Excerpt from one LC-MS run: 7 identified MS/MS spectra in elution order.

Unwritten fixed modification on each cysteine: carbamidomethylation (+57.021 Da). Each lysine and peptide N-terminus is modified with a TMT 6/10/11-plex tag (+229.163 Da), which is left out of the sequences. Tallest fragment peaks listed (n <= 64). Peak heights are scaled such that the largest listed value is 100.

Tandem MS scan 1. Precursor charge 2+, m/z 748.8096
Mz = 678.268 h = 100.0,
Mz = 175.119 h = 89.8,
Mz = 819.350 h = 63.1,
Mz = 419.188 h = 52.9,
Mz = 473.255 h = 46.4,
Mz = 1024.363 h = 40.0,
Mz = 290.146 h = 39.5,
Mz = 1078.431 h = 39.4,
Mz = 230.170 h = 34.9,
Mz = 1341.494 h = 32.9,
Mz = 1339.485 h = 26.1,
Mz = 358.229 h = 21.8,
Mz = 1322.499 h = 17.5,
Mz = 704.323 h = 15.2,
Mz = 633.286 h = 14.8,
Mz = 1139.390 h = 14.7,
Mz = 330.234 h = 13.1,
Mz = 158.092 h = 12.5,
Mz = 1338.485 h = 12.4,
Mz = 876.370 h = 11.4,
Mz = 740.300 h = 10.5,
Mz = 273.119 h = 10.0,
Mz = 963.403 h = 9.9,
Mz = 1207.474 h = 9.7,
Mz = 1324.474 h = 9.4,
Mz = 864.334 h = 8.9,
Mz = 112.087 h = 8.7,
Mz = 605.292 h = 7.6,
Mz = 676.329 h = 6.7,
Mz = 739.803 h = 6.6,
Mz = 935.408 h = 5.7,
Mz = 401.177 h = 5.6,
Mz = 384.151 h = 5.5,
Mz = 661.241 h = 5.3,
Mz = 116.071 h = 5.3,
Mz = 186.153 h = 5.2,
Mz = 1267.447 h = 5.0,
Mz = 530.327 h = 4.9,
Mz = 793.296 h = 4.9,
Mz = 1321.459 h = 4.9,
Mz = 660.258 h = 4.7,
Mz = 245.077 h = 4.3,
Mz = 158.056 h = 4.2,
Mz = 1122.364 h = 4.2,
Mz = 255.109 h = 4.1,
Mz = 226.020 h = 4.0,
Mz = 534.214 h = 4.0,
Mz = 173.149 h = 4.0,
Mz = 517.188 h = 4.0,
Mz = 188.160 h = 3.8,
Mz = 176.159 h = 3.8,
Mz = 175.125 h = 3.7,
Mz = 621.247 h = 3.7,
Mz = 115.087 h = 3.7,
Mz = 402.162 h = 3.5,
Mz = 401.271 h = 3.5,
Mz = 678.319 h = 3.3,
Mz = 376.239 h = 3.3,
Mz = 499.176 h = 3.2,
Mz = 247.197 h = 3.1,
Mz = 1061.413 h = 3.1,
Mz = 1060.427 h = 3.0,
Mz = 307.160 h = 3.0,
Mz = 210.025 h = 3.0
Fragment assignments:
  175.119 y1 +R
  290.146 y2 +D
  419.188 y3 +E
  534.214 y4 +D
  621.247 y5 +S
  678.268 y6 +G
  793.296 y7 +D
  864.334 y8 +A
  1024.363 y9 +C
  1139.390 y10 +D
  358.229 b1 +Q
  473.255 b2 +D
  633.286 b3 +C
  704.323 b4 +A
  819.350 b5 +D
  876.370 b6 +G
  963.403 b7 +S
  1078.431 b8 +D
  1207.474 b9 +E
  1322.499 b10 +D
  158.092 y1-NH3
  273.119 y2-NH3
  401.177 y3-H2O
  402.162 y3-NH3
  517.188 y4-NH3
  660.258 y6-H2O
  661.241 y6-NH3
  1122.364 y10-NH3
  1060.427 b8-H2O
  1061.413 b8-NH3
  330.234 a1
  605.292 a3
  676.329 a4
  935.408 a7
  739.803 precursor-H2O^2
  740.300 precursor-NH3^2
  245.077 int DE
  112.087 imm(R-NH3)
  230.170 whole tag
Top candidate: QDCADGSDEDR (confidence 0.99)

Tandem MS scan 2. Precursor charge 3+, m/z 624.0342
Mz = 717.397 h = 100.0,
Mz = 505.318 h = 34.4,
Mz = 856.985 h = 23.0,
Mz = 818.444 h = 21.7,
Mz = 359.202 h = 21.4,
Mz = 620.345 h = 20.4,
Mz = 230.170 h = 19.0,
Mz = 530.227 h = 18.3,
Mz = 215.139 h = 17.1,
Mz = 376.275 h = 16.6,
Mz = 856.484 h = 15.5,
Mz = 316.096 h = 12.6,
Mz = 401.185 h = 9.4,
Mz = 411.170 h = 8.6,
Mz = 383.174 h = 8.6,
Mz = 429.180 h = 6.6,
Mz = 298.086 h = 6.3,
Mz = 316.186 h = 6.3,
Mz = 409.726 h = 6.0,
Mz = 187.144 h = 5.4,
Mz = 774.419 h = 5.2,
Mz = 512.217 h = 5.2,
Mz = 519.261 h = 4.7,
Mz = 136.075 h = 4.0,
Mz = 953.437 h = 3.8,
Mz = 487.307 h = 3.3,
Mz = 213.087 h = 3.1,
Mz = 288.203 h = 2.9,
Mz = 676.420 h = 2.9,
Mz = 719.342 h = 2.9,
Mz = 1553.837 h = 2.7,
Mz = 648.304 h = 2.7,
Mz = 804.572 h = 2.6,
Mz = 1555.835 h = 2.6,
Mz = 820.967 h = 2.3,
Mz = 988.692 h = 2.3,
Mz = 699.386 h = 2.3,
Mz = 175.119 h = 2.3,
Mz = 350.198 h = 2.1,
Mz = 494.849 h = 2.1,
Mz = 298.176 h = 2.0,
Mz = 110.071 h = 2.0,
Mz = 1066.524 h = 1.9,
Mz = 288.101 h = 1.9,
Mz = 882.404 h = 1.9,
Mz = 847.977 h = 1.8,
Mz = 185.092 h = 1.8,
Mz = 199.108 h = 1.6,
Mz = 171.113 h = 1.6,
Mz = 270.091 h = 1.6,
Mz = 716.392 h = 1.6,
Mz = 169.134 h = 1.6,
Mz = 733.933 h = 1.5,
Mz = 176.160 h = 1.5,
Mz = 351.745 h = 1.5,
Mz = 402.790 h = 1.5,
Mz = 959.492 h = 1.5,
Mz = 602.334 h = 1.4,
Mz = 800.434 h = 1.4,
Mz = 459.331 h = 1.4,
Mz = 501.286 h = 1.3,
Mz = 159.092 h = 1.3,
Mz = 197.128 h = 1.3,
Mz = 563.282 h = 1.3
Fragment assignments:
  376.275 y1 +K
  804.572 y3 +AK
  402.790 y3^2
  459.331 y4^2 +I
  988.692 y5 +A
  494.849 y5^2
  676.420 y8^2 +EAY
  733.933 y9^2 +D
  519.261 b3 +SSD
  648.304 b4 +E
  719.342 b5 +A
  882.404 b6 +Y
  953.437 b7 +A
  1066.524 b8 +I
  136.075 imm(Y)
  230.170 whole tag
Top candidate: SSDEAYAIAKK (confidence 0.90)

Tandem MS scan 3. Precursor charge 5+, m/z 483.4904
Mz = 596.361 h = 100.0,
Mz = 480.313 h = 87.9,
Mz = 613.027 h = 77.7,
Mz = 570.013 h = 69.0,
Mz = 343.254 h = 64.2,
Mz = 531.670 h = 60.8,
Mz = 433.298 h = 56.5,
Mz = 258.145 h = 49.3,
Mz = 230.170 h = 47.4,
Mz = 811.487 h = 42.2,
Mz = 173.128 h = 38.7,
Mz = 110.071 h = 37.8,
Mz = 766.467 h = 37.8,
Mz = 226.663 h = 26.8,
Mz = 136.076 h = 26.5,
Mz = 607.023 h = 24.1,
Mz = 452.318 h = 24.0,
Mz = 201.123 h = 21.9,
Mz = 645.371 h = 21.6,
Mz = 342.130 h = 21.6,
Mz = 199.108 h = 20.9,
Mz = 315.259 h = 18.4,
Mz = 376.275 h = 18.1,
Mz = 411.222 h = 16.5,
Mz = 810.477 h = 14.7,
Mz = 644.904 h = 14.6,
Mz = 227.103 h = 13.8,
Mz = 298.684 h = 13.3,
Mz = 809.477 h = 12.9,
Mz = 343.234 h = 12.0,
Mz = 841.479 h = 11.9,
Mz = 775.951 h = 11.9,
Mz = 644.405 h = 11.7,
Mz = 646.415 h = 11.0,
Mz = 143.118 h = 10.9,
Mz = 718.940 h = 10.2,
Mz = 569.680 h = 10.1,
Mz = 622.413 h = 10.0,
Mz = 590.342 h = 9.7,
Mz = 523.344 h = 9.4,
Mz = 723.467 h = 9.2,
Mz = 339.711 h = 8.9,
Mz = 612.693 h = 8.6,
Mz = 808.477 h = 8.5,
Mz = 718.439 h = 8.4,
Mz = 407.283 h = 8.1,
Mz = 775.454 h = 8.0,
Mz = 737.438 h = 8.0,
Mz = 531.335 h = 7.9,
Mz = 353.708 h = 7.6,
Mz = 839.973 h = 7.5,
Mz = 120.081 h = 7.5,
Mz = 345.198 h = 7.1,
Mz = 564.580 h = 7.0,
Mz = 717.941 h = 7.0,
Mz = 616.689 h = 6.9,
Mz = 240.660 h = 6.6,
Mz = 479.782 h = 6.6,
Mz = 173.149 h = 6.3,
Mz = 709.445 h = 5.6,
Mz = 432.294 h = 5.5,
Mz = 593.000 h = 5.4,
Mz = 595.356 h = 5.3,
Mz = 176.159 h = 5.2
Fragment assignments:
  376.275 y1 +K
  407.283 y4^3 +KEK
  723.467 y6^2 +PE
  531.670 y7^3 +F
  570.013 y8^3 +D
  613.027 y9^3 +E
  645.371 y10^3 +P
  343.254 b1 +L
  480.313 b2 +H
  240.660 b2^2
  353.708 b4^2 +PE
  411.222 b5^2 +D
  315.259 a1
  452.318 a2
  342.130 int PED
  110.071 imm(H)
  120.081 imm(F)
  230.170 whole tag
Top candidate: LHPEDFPEKEKK (confidence 0.99)

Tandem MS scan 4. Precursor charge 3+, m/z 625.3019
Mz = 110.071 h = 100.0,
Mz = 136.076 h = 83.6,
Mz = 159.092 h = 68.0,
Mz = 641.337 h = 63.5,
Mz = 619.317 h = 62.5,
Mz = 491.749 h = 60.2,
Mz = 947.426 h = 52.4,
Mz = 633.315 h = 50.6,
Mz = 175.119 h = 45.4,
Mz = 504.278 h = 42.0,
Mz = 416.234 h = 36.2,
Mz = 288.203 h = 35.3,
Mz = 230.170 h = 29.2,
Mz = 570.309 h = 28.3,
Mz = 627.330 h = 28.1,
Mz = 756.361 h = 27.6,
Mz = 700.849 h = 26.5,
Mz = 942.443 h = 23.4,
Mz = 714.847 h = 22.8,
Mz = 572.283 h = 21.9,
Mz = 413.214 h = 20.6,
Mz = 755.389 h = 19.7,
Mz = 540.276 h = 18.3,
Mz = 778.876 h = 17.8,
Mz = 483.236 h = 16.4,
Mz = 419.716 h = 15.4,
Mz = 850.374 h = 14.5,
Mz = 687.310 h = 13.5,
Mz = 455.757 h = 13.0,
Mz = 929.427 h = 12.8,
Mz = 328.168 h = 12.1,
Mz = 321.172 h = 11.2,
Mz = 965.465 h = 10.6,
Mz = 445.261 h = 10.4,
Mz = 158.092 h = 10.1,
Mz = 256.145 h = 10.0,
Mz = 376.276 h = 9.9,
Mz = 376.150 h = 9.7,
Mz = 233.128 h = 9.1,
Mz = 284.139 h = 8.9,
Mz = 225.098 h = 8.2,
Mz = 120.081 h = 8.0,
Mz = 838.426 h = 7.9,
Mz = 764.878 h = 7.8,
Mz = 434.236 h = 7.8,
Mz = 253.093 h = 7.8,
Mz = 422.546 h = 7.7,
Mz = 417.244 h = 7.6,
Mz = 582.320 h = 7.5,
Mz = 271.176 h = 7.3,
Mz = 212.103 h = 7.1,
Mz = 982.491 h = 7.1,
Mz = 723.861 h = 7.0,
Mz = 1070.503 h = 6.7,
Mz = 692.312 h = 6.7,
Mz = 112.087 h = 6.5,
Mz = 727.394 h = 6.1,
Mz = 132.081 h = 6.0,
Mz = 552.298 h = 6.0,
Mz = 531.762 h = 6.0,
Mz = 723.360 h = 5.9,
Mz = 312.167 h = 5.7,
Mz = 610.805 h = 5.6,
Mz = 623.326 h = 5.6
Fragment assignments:
  175.119 y1 +R
  572.283 y4 +FYS
  687.310 y5 +D
  850.374 y6 +Y
  947.426 y7 +P
  416.234 b2 +GE
  570.309 b4 +PG
  627.330 b5 +G
  755.389 b6 +Q
  158.092 y1-NH3
  552.298 b4-H2O
  838.426 b7-H2O
  727.394 a6
  212.103 int PGG
  376.150 int PYD
  112.087 imm(R-NH3)
  120.081 imm(F)
  136.076 imm(Y)
  230.170 whole tag
Top candidate: GEPGGQTAPYDFYSR (confidence 0.99)
Looks chimeric with: SQHERDPWYQWDHSELR (4+, m/z 625.30): y2 288.203, y3 417.244, b2 445.261, y4 504.278, b3 582.320, y5 641.337, y6 756.361, y7 942.443, b6 982.491, y8 1070.503

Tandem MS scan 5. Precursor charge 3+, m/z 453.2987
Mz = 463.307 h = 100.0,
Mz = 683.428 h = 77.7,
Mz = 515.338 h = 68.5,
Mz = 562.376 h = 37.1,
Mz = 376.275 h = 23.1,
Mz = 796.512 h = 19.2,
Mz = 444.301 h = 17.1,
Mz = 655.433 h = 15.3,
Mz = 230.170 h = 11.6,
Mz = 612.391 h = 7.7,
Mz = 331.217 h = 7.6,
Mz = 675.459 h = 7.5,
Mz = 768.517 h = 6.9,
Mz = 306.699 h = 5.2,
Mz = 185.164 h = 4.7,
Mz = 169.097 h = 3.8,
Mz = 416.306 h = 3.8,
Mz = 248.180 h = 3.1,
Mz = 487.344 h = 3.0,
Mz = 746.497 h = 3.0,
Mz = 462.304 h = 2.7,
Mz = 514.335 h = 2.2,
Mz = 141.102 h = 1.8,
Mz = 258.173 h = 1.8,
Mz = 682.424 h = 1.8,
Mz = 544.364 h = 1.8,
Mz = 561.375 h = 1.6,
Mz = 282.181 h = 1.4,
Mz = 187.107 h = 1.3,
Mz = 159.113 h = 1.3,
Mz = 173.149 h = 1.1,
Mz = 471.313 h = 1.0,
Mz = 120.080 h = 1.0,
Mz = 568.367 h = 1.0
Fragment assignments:
  376.275 y1 +K
  463.307 y2 +S
  562.376 y3 +V
  675.459 y4 +L
  746.497 y5 +A
  514.335 y8^2 +IAP
  331.217 b1 +T
  444.301 b2 +I
  515.338 b3 +A
  612.391 b4 +P
  683.428 b5 +A
  796.512 b6 +L
  544.364 y3-H2O
  416.306 a2
  487.344 a3
  655.433 a5
  768.517 a6
  141.102 int AP-CO
  159.113 int VS-CO
  169.097 int AP
  187.107 int VS
  282.181 int IAP
  230.170 whole tag
Top candidate: TIAPALVSK (confidence 0.99)

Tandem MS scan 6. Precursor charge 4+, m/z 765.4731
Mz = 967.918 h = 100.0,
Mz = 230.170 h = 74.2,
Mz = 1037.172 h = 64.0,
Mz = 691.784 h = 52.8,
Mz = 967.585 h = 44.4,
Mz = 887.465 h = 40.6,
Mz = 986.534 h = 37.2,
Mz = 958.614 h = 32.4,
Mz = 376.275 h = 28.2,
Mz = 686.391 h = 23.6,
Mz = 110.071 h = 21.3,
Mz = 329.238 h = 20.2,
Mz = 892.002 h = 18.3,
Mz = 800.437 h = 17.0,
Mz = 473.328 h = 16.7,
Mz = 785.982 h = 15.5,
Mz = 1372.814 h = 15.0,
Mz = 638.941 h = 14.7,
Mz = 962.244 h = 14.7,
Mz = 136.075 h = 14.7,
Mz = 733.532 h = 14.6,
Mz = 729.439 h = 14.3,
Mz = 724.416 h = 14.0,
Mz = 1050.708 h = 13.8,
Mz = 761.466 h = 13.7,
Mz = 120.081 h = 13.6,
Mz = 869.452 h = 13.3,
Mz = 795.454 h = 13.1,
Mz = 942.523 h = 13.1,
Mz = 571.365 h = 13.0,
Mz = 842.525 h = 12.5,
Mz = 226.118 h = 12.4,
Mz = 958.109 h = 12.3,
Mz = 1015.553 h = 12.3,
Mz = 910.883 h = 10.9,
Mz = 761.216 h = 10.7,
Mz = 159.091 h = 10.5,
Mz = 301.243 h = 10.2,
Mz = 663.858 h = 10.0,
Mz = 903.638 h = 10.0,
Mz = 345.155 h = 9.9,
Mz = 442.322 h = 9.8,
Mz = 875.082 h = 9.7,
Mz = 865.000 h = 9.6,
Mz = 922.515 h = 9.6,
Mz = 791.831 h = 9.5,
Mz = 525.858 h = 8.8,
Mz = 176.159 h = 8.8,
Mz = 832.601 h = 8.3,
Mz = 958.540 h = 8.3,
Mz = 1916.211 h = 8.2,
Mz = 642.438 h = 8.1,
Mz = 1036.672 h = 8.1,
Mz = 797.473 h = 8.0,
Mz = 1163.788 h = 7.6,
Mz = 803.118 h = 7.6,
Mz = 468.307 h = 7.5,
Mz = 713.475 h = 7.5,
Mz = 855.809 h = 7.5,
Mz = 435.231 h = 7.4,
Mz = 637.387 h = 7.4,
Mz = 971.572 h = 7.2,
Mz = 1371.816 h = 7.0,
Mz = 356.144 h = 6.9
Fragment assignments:
  376.275 y1 +K
  733.532 y2 +K
  832.601 y3 +V
  903.638 y4 +A
  1050.708 y5 +F
  525.858 y5^2
  1163.788 y6 +I
  638.941 y7^2 +I
  875.082 y9^2 +KD
  1037.172 y12^2 +PQV
  691.784 y12^3
  791.831 y15^3 +NSV
  910.883 y18^3 +LED
  329.238 b1 +V
  442.322 b2 +L
  571.365 b3 +E
  686.391 b4 +D
  800.437 b5 +N
  887.465 b6 +S
  986.534 b7 +V
  892.002 b12^2
  869.452 b6-H2O
  301.243 a1
  958.540 a7
  761.216 precursor-NH3^4
  226.118 int PQ
  797.473 int PQVKD
  120.081 imm(F)
  230.170 whole tag
  761.466 precursor-NH3^4 iso1
Top candidate: VLEDNSVPQVKDIIFAVKK (confidence 0.99)

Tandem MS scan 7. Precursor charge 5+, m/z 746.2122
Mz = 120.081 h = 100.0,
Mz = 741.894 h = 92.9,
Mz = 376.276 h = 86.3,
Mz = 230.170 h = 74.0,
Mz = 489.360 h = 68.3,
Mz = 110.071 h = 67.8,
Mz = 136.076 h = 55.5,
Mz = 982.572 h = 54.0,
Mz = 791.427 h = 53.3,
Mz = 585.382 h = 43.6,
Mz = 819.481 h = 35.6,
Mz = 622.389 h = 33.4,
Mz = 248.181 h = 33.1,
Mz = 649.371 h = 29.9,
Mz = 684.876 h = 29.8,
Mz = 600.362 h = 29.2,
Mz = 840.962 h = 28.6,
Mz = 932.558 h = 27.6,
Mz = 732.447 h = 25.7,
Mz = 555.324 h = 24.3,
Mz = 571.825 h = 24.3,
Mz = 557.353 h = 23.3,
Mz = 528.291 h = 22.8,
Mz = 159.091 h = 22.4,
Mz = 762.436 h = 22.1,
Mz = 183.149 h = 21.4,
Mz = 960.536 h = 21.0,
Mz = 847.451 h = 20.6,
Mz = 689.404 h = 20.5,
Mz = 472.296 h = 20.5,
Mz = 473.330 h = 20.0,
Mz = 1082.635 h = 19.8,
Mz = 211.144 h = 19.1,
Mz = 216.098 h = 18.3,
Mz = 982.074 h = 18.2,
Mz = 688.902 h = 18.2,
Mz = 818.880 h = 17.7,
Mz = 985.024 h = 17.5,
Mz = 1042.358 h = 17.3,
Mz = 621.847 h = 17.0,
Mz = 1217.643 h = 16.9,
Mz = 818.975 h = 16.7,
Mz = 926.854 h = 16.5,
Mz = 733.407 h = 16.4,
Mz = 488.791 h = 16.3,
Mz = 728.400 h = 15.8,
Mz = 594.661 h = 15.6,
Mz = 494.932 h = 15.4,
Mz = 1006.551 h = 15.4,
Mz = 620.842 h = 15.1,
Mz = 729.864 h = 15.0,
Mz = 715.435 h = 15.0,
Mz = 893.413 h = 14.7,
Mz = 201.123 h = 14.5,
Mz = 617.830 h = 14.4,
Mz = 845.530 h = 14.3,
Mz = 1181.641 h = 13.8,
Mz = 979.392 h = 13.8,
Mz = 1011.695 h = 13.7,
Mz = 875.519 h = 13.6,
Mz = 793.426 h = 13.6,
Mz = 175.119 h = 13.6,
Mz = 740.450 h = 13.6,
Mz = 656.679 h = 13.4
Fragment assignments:
  376.276 y1 +K
  489.360 y2 +I
  845.530 y6
  932.558 y7 +S
  555.324 b7^2
  620.842 b8^2 +M
  684.876 b10^2 +AG
  741.894 b11^2 +N
  494.932 b11^3
  791.427 b12^2 +V
  840.962 b13^2 +V
  594.661 b14^3 +T
  656.679 b16^3 +GE
  216.098 int SGA
  110.071 imm(H)
  120.081 imm(F)
  230.170 whole tag
Top candidate: RFPQHTIMAGNVVTGEMVEELILSGADIIK (confidence 0.90)

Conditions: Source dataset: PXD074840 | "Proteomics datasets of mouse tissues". Species of origin: Mus musculus. Conditions of this sample: strain: C57BL/6N; sex: male and female mixed in TMT set. Cleavage enzyme: trypsin. Spectra were recorded on Orbitrap Exploris 240 using HCD fragmentation.